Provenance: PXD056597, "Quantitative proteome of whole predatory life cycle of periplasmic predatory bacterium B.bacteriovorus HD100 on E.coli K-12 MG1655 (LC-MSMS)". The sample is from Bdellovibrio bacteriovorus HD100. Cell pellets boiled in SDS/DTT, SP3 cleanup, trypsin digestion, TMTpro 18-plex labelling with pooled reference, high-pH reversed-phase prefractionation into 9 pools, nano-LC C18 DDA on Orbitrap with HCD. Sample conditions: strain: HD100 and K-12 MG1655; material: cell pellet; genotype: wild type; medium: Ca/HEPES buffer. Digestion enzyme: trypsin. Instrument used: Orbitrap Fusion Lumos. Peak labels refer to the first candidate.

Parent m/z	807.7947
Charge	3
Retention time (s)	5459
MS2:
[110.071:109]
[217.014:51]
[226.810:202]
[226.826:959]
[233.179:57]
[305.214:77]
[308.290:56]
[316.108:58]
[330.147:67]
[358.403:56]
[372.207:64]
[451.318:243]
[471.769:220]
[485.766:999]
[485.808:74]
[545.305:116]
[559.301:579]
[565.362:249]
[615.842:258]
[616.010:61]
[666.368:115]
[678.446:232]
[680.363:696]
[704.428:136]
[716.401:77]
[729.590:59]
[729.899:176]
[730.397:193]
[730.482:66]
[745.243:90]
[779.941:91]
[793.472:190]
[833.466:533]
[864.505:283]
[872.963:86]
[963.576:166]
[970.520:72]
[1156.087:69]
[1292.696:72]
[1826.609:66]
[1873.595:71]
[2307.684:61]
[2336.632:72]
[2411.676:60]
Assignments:
y1 +K(tmtpro)	451.32
y2 +N	565.36
y3 +I	678.45
y4 +D	793.47
y5 +A	864.51
y6 +V	963.58
b4	704.43
b5 +E	833.47
b6 +H	970.52
b6++	485.77
b7++ +F	559.30
b8++ +L	615.84
b9++ +E	680.36
b10++ +V	729.90
H immonium	110.07
cleaved tag	305.21
b10++ M+1	730.40
Leading candidate: (tmtpro)-QASLEHFLEVVADINK(tmtpro) (99%)
Modifications: a TMTpro tag on the N-terminus and a TMTpro tag on K16
Elemental formula: C97[13C]14H179N23[15N]4O32
Precursor error: +2.6 ppm
Bond coverage: 12 of 15
Source protein: Uncharacterized protein (Bd2359, Q6MKM9)
Residues: 207-222
Protein's organism: Bdellovibrio bacteriovorus
Observed mass: 2420.362 Da
Residues the ladder does not order: Q1-L4